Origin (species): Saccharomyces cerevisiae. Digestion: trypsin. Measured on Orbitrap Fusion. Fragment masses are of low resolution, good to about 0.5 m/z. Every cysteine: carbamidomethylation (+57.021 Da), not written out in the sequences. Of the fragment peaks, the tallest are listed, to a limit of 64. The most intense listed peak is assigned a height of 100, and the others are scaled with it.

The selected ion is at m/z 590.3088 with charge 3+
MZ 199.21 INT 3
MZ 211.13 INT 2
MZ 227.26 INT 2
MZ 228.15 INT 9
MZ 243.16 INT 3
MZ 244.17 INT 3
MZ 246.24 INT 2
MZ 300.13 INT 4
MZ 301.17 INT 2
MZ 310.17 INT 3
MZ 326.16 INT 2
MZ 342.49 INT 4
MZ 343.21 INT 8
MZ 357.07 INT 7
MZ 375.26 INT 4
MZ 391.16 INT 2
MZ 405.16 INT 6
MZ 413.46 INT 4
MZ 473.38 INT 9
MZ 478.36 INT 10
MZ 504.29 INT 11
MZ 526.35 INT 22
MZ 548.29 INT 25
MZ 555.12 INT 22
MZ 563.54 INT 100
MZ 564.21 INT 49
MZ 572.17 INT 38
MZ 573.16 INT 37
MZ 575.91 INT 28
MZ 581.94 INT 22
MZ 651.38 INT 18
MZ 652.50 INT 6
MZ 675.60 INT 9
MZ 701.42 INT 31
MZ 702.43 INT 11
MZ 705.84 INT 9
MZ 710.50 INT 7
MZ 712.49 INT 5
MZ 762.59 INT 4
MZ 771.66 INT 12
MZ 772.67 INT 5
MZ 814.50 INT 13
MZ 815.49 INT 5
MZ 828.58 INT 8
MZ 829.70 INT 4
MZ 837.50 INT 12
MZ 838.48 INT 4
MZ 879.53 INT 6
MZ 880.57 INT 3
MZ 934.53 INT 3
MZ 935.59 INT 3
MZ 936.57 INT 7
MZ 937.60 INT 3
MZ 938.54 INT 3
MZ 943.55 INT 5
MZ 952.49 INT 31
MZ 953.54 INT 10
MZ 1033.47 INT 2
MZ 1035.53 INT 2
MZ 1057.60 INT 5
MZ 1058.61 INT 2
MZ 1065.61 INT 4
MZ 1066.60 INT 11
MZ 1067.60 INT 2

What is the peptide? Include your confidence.
LNKQEVNELIDYYK
Estimated probability: 99%

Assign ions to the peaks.
310.17 (y2 +YK), 473.38 (y3 +Y), 701.42 (y5 +ID), 814.50 (y6 +L), 943.55 (y7 +E), 1057.60 (y8 +N), 771.66 (y12 2+), 828.58 (y13 2+ +N), 228.15 (b2 +LN), 712.49 (b6), 478.36 (b8 2+ +NE), 211.13 (b2-NH3), 702.43 (y5 iso1), 815.49 (y6 iso1), 1058.61 (y8 iso1)

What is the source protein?
Small ribosomal subunit protein mS29 (RSM23, Q01163), residues 394 to 407.